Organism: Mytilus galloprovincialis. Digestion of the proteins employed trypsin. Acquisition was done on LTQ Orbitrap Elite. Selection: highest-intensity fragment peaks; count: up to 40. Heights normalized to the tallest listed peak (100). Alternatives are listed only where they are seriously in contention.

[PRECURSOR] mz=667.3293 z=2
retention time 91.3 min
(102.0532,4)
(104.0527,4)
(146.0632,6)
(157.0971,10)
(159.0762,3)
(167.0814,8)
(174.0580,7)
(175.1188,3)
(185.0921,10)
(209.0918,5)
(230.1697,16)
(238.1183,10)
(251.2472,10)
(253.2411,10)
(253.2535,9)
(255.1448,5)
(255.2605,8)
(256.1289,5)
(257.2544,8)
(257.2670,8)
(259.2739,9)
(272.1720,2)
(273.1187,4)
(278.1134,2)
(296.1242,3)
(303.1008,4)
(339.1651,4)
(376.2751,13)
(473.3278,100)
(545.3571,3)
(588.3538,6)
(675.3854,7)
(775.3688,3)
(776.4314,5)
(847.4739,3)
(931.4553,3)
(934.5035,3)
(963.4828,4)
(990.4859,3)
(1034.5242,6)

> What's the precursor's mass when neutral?
It is 1332.644 Da, since (m/z − 1.00728) × 2 gives that value.

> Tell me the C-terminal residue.
K (lysine).

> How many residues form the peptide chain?
10 residues.

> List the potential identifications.
- (+42.01)-MEPSATSDPK(+229.16) (confidence 99%)

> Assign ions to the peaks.
376.2751: y1, 473.3278: y2, 588.3538: y3, 675.3854: y4, 776.4314: y5, 847.4739: y6, 934.5035: y7, 174.0580: b1, 303.1008: b2, 146.0632: a1, 157.0971: int(PS-CO), 159.0762: int(SA), 167.0814: int(PS-H2O), 185.0921: int(PS), 238.1183: int(PSA-H2O), 256.1289: int(PSA), 102.0532: immonium E, 104.0527: immonium M, 230.1697: cleaved tag

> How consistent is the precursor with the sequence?
Error in ppm: +0.5 (calculated m/z 667.3290).

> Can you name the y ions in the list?
y1, y2, y3, y4, y5, y6 and y7.

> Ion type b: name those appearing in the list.
b1 and b2.

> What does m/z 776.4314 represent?
Identity of m/z 776.4314: y5 - the last 5 residues (TSDPK), charge 1+.